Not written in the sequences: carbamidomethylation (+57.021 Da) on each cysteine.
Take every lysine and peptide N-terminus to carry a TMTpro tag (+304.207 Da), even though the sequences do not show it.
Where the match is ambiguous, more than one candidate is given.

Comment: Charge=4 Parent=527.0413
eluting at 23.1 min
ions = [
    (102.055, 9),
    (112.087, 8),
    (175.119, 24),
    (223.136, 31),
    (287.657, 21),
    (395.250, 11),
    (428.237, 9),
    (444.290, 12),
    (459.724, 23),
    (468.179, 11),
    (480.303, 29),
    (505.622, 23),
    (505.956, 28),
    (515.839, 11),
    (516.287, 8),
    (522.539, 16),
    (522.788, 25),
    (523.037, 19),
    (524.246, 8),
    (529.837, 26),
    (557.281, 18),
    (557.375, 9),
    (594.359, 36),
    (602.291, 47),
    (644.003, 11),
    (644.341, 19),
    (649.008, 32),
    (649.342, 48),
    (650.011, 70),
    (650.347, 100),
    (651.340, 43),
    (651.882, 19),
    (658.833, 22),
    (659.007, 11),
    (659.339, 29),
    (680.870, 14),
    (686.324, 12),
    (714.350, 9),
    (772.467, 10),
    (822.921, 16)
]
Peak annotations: 102.055 [immonium E] | 112.087 [immonium R-NH3] | 175.119 [y1] | 223.136 [y3++] | 287.657 [y4++] | 395.250 [b4++] | 428.237 [y3-NH3] | 459.724 [y7++] | 480.303 [b6++] | 522.539 [p-H2O++++] | 522.788 [p-NH3++++] | 523.037 [p-NH3++++ M+1] | 524.246 [y8++] | 529.837 [b7++] | 557.281 [y4-NH3] | 557.375 [b2-NH3] | 594.359 [b8++] | 602.291 [y10++] | 658.833 [y11++] | 659.339 [y11++ M+1] | 686.324 [y5-NH3] | 714.350 [y12-NH3++] | 772.467 [b4-NH3] | 822.921 [y14++]
Likeliest peptide: RLSQIGVENTEENRR
Match confidence: confident
Lower-ranked matches: none
Modifications: only the fixed ones
Chemical formula: C80[13C]7H150N28[15N]2O30
Mass error: +2.4 ppm
From protein: Fructose-bisphosphate aldolase C (Aldoc, P05063)

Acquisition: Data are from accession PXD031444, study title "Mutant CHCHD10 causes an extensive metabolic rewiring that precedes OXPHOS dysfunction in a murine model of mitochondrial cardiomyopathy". The sample comes from Mus musculus. Enzymatic digestion was performed using trypsin. Setup: Orbitrap Fusion Lumos, HCD.